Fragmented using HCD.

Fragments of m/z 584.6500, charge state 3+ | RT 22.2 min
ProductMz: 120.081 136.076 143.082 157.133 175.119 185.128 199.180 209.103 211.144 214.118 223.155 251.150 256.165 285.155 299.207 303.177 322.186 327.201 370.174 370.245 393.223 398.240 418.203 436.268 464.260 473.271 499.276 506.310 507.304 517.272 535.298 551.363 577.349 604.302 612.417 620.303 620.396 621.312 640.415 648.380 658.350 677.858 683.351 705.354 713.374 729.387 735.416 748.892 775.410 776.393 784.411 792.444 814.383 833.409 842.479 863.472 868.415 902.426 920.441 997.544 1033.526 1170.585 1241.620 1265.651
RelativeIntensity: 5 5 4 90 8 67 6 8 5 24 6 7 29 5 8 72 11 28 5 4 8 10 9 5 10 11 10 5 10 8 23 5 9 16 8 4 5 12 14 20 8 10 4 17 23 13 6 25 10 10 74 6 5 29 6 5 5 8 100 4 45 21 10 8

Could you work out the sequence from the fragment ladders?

Precursor record: m/z 584.6500 | charge 3+ | neutral mass 1750.928 Da.

y ladder, read from the C-terminal end, beginning with water plus a proton (19.018):
y1 175.119: +156.101 = R
y2 303.177: +128.058 = Q
y3 418.203: +115.026 = D
y4 517.272: +99.069 = V
y5 604.302: +87.030 = S
y6 705.354: +101.052 = T
y7 776.393: +71.039 = A
y8 833.409: +57.016 = G
y9 920.441: +87.032 = S
y10 1033.526: +113.085 = L/I
y11 1170.585: +137.059 = H
y12 1241.620: +71.035 = A
What remains between the final y ion and the whole peptide (MH+)? 510.32 = unidentified residues

b-ion ladder, read starting at the N-terminus, from a single proton (1.007):
b2 185.128: +184.121 = a gap that could be A + L/I
b3 256.165: +71.037 = A
b4 327.201: +71.036 = A
b5 398.240: +71.039 = A

Between the cleavages of b 398.240 and y 1241.620, by the precursor mass: 113.08 = L/I

Result: <184.121>AAALAHLSGATSVDQR, incomplete where a mass is shown. I and L are not distinguished.

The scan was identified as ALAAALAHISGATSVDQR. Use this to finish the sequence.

184.121 Da is AL, whose residues add up to 184.121.
Whole peptide: calculated 1750.933 Da, measured 1750.928.

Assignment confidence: 0.99
Fragment matches:
143.082 → AA internal
157.133 → a2
175.119 → y1
185.128 → b2
209.103 → AH internal
214.118 → AAA internal
223.155 → HI-CO internal
251.150 → HI internal
256.165 → b3
299.207 → a4
303.177 → y2
322.186 → LAH internal
327.201 → b4
370.245 → a5
393.223 → ALAH internal
398.240 → b5
418.203 → y3
517.272 → y4
604.302 → y5
621.312 → y12^2
677.858 → y13^2
705.354 → y6
713.374 → y14^2
748.892 → y15^2
775.410 → y16-H2O^2
776.393 → y7
784.411 → y16^2
833.409 → y8
902.426 → y9-H2O
920.441 → y9
1033.526 → y10
1170.585 → y11
1241.620 → y12